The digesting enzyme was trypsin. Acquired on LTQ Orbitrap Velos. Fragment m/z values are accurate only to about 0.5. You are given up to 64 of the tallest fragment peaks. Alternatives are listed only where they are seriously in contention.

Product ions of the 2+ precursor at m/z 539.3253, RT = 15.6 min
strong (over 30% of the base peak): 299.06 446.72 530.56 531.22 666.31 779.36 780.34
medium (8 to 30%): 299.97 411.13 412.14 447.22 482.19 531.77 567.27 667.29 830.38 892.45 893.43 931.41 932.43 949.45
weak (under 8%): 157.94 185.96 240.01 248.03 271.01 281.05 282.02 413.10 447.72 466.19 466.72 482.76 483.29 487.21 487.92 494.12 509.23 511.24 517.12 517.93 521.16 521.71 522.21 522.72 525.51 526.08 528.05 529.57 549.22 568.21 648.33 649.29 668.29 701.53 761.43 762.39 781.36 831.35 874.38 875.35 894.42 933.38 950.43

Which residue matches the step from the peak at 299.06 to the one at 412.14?
The residue matching the gap of 113.08 is leucine or isoleucine (L/I), residue mass 113.08.

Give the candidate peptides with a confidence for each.
1. NALLVRYTK 0.99

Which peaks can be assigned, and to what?
248.03 → y2
411.13 → y3
567.27 → y4
666.31 → y5
779.36 → y6
892.45 → y7
446.72 → y7(2+)
482.19 → y8(2+)
185.96 → b2
299.06 → b3
412.14 → b4
511.24 → b5
830.38 → b7
931.41 → b8
549.22 → y4-H2O
648.33 → y5-H2O
761.43 → y6-H2O
874.38 → y7-H2O
281.05 → b3-H2O
494.12 → b5-NH3
157.94 → a2
271.01 → a3
530.56 → precursor-H2O(2+)
531.22 → precursor-NH3(2+)
413.10 → b4 iso1
568.21 → y4 iso1
780.34 → y6 iso1
831.35 → b7 iso1
893.43 → y7 iso1
932.43 → b8 iso1

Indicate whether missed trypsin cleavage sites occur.
The count is 1, after R6.

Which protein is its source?
Albumin (ALB, P02768), residues 429 to 437.